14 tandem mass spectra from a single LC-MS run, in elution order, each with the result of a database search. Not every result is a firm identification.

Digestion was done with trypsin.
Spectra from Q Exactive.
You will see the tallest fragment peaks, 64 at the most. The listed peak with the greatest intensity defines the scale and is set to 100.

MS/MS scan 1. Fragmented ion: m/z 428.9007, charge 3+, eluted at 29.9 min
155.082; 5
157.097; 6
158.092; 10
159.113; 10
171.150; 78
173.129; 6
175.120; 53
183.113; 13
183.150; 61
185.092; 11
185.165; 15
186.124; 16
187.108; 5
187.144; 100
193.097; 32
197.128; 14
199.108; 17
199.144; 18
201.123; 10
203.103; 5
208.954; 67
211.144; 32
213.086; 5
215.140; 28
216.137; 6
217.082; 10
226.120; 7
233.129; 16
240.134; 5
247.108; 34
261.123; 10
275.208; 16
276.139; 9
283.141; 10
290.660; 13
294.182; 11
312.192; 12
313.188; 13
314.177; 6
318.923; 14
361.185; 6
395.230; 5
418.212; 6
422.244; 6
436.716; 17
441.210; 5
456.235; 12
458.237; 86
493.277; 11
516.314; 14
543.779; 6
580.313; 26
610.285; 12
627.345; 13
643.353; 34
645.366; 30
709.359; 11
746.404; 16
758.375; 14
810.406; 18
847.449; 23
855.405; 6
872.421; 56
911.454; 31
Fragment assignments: {"458.237": "y4", "171.150": "a2", "872.421": "y8", "175.120": "y1", "643.353": "y6", "199.144": "b2", "436.716": "y8++", "758.375": "y7", "158.092": "y1-NH3", "855.405": "y8-NH3", "361.185": "y3", "543.779": "y10++", "441.210": "y4-NH3"}
Peptide candidates: {"VVTLNDGKPGER": "99%"}

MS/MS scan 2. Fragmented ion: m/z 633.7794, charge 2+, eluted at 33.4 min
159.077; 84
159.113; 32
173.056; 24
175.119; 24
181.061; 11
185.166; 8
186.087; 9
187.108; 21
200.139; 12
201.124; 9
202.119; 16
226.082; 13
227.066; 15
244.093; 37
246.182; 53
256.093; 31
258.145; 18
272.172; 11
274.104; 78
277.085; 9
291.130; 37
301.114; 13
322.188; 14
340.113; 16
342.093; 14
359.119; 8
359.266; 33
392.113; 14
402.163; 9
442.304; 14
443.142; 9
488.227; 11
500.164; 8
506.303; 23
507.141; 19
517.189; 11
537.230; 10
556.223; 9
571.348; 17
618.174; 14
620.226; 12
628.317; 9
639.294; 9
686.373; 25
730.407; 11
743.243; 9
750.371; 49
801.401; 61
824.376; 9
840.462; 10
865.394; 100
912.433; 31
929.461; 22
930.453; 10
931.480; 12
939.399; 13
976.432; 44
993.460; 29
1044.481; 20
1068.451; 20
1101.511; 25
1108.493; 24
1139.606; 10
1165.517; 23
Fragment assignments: {"865.394": "y7", "159.077": "a2", "274.104": "b3", "801.401": "y7-CH4SO", "246.182": "y2", "750.371": "y6", "976.432": "y8-NH3", "244.093": "int QD", "359.266": "y3", "256.093": "b3-H2O", "993.460": "y8", "686.373": "y6-CH4SO", "506.303": "y4", "929.461": "y8-CH4SO", "507.141": "int DDEM[+15.9949]", "571.348": "y5-CH4SO", "442.304": "y4-CH4SO", "392.113": "int DEM[+15.9949]", "517.189": "b5", "488.227": "y8-H2O++", "277.085": "int EM[+15.9949]", "402.163": "b4", "743.243": "b7-H2O", "359.119": "int QDD", "500.164": "b5-NH3"}
Peptide candidates: {"AN[+0.9840]SQDDEM[+15.9949]LVK": "85%", "ASN[+0.9840]QDDEM[+15.9949]LVK": "5%"}
The order of two neighbouring residues is in doubt.

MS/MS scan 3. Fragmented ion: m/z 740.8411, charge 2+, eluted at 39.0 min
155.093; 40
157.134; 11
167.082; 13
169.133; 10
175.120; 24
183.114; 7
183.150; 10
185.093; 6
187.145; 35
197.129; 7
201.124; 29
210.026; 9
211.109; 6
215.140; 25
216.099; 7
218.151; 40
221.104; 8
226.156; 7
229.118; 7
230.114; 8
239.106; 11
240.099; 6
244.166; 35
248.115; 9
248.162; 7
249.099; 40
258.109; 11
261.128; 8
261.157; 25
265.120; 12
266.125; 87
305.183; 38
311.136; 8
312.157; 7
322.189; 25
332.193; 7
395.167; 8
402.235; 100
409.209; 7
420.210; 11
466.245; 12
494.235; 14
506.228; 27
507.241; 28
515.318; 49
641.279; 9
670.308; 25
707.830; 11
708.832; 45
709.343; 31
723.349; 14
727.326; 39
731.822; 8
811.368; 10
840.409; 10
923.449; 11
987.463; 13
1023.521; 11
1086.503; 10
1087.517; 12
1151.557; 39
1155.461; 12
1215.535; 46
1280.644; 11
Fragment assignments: {"266.125": "b2", "249.099": "b2-NH3", "218.151": "y2", "727.326": "y7", "1151.557": "y11-CH4SO", "305.183": "y3", "201.124": "y2-NH3", "507.241": "y5", "670.308": "y6", "494.235": "b4", "987.463": "y9", "466.245": "a4", "923.449": "y9-CH4SO", "420.210": "y4", "840.409": "y8", "1086.503": "y10", "811.368": "b7", "641.279": "b5", "248.115": "b2-H2O", "731.822": "p-H2O++", "395.167": "b3"}
Peptide candidates: {"HQEVM[+15.9949]LGYSDSAK": "99%"}

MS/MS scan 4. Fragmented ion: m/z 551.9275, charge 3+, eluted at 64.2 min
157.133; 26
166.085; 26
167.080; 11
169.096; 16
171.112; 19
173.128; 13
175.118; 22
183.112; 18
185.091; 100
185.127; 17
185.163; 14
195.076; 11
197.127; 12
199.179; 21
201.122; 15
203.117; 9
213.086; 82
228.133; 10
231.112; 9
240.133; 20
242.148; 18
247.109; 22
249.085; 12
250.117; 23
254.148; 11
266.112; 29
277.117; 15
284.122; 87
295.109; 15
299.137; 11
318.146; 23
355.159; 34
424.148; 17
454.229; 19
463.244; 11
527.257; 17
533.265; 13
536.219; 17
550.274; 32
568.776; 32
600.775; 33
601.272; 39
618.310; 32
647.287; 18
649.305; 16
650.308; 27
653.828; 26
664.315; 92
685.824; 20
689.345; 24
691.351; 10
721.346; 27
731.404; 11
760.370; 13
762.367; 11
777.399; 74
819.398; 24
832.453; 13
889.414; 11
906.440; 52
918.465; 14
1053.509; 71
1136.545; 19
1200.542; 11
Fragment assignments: {"185.091": "a2", "284.122": "b3", "213.086": "b2", "601.272": "y9++ isotope", "355.159": "b4", "600.775": "y9++", "266.112": "b3-H2O", "721.346": "y12++", "650.308": "y10++", "240.133": "int PAA", "685.824": "y11++", "454.229": "b5", "242.148": "int AAV", "195.076": "b2-H2O", "463.244": "y3", "1200.542": "y9"}
Peptide candidates: {"DPAAVM[+31.9898]FEINAC[+57.0215]RK": "40%", "anything else": "60%"}

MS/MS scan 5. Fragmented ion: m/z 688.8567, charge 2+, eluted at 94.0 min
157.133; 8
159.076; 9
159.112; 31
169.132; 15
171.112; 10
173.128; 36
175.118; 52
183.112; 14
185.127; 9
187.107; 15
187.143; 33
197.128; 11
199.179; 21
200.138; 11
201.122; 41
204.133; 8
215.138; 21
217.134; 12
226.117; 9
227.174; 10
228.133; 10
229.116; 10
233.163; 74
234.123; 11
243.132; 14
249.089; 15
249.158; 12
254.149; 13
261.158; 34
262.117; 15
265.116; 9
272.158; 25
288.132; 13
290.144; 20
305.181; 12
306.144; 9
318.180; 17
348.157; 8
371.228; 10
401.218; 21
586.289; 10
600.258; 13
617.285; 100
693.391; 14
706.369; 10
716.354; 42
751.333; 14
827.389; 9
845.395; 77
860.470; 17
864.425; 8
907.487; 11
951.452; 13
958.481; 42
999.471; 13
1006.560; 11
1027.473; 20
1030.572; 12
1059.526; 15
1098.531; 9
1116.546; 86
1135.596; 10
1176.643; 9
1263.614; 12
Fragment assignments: {"617.285": "y5", "1116.546": "y10", "845.395": "y7", "233.163": "a2", "175.118": "y1", "716.354": "y6", "958.481": "y8", "201.122": "int EV-CO", "261.158": "b2", "187.143": "int TL-CO", "272.158": "int GTL", "215.138": "int TL", "401.218": "b4-H2O", "290.144": "y2", "318.180": "b3", "1059.526": "y9", "169.132": "int VP-CO", "243.132": "int LE", "600.258": "y5-NH3", "254.149": "int GTL-H2O", "288.132": "int FGT-H2O", "1263.614": "y11", "197.128": "int VP", "229.116": "int EV", "159.076": "int GT", "1098.531": "y10-H2O", "306.144": "int FGT", "827.389": "y7-H2O"}
Peptide candidates: {"LFGTLEVPTEDR": "99%"}

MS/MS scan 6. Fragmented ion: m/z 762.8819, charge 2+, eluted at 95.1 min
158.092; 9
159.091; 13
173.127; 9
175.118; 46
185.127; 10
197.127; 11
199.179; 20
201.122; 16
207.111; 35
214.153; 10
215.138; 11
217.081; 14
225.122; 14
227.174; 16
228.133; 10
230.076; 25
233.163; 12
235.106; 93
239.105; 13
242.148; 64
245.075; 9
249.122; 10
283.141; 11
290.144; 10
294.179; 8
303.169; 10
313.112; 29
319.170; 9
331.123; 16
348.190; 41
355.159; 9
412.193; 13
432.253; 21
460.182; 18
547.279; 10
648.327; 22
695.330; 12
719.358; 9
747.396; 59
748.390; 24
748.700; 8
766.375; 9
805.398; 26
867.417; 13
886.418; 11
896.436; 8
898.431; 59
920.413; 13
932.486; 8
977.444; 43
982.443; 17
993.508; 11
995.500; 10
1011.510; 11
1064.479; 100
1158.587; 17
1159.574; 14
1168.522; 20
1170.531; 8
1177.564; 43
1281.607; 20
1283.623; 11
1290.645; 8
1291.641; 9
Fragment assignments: {"1064.479": "y10", "235.106": "b2", "175.118": "y1", "1177.564": "y11", "977.444": "y9", "348.190": "b3", "207.111": "a2", "805.398": "y7", "290.144": "y2", "1291.641": "y12 isotope", "158.092": "y1-NH3", "1290.645": "y12"}
Peptide candidates: {"YALLSGDSSVLEDR": "99%"}

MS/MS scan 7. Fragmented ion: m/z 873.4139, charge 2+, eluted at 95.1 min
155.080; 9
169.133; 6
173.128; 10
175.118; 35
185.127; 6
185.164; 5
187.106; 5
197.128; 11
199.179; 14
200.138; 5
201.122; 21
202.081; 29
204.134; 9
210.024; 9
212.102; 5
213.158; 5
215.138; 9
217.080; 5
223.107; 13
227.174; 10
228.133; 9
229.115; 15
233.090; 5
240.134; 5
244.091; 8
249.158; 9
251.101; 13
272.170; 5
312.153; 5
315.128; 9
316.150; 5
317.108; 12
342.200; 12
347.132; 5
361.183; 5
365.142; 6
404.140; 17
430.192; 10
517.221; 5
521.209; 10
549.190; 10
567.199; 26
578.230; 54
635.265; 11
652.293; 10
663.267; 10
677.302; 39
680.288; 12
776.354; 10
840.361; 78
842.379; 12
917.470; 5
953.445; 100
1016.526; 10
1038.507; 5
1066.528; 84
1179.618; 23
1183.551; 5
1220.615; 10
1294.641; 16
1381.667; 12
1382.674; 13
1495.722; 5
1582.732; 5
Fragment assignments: no ion series assigned
Peptide candidates: none found

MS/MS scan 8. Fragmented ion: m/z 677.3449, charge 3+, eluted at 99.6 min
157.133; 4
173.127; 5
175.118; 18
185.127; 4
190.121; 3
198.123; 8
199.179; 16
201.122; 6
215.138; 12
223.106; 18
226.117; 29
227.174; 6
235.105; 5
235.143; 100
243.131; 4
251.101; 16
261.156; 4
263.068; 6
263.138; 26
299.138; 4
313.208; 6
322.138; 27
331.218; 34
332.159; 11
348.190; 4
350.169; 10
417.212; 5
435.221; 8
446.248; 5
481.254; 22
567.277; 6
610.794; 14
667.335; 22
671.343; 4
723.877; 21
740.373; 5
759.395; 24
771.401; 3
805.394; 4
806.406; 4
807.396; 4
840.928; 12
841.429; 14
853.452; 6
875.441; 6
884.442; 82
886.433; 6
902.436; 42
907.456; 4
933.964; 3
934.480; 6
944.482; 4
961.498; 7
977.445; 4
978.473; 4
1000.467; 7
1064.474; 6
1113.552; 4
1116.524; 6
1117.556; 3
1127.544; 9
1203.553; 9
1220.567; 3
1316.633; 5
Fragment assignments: no ion series assigned
Peptide candidates: no confident match

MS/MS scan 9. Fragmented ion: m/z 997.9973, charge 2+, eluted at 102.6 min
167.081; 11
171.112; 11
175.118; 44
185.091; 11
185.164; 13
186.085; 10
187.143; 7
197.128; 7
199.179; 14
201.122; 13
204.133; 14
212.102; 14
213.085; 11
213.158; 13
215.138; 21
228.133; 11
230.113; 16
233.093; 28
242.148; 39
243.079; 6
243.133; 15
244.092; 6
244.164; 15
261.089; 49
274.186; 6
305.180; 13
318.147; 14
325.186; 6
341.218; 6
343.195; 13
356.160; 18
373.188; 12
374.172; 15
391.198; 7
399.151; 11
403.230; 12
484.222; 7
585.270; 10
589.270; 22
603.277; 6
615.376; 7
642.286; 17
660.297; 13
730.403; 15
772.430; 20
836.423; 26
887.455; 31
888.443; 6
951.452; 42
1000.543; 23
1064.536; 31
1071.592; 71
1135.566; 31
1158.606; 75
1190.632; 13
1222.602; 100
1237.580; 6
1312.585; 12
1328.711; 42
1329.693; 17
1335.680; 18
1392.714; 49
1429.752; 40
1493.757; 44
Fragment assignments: {"1222.602": "y11", "1158.606": "y11-CH4SO", "261.089": "b2", "1392.714": "y13", "175.118": "y1", "1493.757": "y14", "1328.711": "y13-CH4SO", "1429.752": "y14-CH4SO", "1135.566": "y10", "233.093": "a2", "356.160": "b3-H2O", "1335.680": "y12", "642.286": "b6-H2O", "374.172": "b3", "343.195": "int IQT", "660.297": "b6", "373.188": "int MIQ", "585.270": "b5-H2O", "484.222": "b4-H2O", "243.079": "b2-H2O", "325.186": "int IQT-H2O", "603.277": "b5"}
Peptide candidates: {"EMIQTGISTIDVM[+15.9949]NSIAR": "90%"}

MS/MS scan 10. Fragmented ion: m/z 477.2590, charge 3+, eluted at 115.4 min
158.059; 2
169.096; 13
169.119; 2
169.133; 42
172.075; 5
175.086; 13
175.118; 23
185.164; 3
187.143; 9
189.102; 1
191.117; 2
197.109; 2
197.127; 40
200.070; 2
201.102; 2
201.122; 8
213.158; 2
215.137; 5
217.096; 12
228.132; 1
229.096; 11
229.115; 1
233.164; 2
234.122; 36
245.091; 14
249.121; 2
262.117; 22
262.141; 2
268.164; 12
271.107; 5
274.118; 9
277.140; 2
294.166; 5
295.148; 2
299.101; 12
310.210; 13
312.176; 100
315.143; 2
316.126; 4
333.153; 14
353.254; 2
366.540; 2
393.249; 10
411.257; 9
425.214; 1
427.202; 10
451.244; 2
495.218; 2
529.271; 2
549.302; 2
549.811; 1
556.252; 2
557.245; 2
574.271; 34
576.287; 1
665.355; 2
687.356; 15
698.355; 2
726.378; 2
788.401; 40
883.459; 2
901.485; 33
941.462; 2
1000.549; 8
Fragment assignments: no ion series assigned
Peptide candidates: no confident match

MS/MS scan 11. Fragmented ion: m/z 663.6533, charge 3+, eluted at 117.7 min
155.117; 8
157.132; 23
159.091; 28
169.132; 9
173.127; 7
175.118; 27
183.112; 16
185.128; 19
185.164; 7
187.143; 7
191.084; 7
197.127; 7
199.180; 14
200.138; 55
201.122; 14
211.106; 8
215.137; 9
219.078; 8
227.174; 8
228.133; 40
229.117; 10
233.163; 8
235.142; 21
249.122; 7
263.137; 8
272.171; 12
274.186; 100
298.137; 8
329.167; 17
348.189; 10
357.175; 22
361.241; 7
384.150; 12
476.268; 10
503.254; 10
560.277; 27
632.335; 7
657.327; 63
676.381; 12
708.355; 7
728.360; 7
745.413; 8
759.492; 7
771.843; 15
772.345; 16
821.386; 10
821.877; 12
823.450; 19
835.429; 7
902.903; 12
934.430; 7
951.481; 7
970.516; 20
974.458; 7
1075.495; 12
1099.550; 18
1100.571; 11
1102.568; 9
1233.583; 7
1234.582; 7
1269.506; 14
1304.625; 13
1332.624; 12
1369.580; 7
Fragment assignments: {"274.186": "y2", "657.327": "y7", "228.133": "int GGL", "159.091": "immonium W", "560.277": "y6", "175.118": "y1", "157.132": "a2", "235.142": "int YV-CO", "185.128": "b2", "329.167": "y7++", "772.345": "y15++ isotope", "771.843": "y15++", "1304.625": "a12", "1332.624": "b12", "384.150": "int PGGGD", "902.903": "y17++", "1075.495": "b10", "348.189": "b3", "821.386": "y16++", "503.254": "y5", "263.137": "int YV", "974.458": "b9", "728.360": "y8"}
Peptide candidates: {"AIYVGGLYDTWAPGGGDVR with a sodium ion in place of a proton (+21.982 Da) (unlocalised)": "45%", "ALYVGGLYDTWAPGGGDVR, carrying a sodium ion in place of a proton (+21.982 Da) at an undetermined site": "45%"}
These differ only by I and L, which have the same mass.

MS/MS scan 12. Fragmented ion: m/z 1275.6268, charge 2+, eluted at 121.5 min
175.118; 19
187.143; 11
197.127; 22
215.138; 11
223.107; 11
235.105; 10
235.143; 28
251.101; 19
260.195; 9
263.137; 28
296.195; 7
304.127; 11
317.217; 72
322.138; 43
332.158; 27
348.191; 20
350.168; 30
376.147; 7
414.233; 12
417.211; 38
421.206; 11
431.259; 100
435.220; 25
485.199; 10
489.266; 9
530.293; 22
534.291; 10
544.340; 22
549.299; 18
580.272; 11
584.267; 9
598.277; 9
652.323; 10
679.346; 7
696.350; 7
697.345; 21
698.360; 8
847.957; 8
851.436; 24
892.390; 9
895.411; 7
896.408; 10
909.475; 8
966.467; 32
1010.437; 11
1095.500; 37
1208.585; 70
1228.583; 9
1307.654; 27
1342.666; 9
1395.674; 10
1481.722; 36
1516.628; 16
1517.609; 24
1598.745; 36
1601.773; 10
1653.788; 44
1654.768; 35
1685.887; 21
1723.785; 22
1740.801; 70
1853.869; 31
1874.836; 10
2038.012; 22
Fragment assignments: {"431.259": "y4", "317.217": "y3", "1208.585": "y10", "1740.801": "y16", "1653.788": "y15", "322.138": "int SYA", "1095.500": "y9", "1481.722": "y13", "966.467": "y8", "1853.869": "y17", "350.168": "b3", "235.143": "a2", "263.137": "b2", "1307.654": "y11", "332.158": "b3-H2O", "435.220": "int SYAL", "851.436": "y7", "1723.785": "y16-NH3", "2038.012": "y19", "544.340": "y5", "697.345": "b6", "348.191": "int YAL", "251.101": "int SY", "414.233": "y4-NH3", "223.107": "int SY-CO", "421.206": "int VSYA", "304.127": "int SYA-H2O", "235.105": "int YA", "584.267": "b5", "1342.666": "b13", "260.195": "y2", "679.346": "b6-H2O"}
Peptide candidates: {"YVSYALLSGDSSVLEDRC[+47.9847]LNGLK": "85%", "anything else": "15%"}

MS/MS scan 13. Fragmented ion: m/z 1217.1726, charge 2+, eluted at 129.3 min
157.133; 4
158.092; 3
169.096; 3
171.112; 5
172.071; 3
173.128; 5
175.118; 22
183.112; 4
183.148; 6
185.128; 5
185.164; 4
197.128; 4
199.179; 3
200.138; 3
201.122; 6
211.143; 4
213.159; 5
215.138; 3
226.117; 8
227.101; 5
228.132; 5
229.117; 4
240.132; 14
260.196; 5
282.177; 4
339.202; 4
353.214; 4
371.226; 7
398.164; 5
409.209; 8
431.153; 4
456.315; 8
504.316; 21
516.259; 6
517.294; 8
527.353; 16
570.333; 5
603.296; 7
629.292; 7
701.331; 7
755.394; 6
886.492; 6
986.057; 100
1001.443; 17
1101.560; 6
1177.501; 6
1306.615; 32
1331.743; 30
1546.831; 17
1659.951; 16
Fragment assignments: {"1331.743": "y13", "1546.831": "y15", "240.132": "b2-H2O", "517.294": "y5", "371.226": "b3", "1101.560": "b10", "755.394": "b7-H2O", "886.492": "b8", "282.177": "int PAI", "353.214": "b3-H2O"}
Peptide candidates: {"EKLDSTVISQPAIYVASLAAVEK as its M+1 isotope": "60%", "anything else": "40%"}

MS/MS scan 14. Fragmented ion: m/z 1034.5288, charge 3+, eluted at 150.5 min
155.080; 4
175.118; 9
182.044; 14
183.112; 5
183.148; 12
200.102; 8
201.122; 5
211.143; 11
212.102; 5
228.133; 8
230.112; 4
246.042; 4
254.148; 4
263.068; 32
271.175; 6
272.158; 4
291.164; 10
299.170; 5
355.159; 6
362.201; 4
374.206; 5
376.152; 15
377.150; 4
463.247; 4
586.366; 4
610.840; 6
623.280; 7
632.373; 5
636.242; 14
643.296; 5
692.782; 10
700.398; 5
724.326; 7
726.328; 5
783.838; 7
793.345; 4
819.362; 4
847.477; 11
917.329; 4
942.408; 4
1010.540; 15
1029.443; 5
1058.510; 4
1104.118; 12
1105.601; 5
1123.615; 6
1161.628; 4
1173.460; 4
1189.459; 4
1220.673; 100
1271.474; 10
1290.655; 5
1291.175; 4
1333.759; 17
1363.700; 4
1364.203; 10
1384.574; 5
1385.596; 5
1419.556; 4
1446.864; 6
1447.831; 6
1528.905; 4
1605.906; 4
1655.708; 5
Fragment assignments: {"1220.673": "y10", "263.068": "b2", "1333.759": "y11", "1010.540": "y8", "376.152": "b3", "1104.118": "y19++", "183.148": "int LP-CO", "847.477": "y7", "211.143": "int LP", "1271.474": "b10", "1364.203": "y23++ isotope", "175.118": "y1", "1446.864": "y12", "271.175": "y2-NH3", "610.840": "y10++", "1123.615": "y9", "299.170": "int GQI", "1384.574": "b11", "700.398": "y6", "1655.708": "b14", "201.122": "int LS", "183.112": "int LS-H2O", "374.206": "int PLY", "1363.700": "y23++", "272.158": "int LSA", "254.148": "int LSA-H2O", "1161.628": "y20++", "586.366": "y5"}
Peptide candidates: {"DM[+15.9949]IFEQDPEQILSAILPLYFNGQILR + a sodium ion in place of a proton (+21.982 Da) (site open)": "90%"}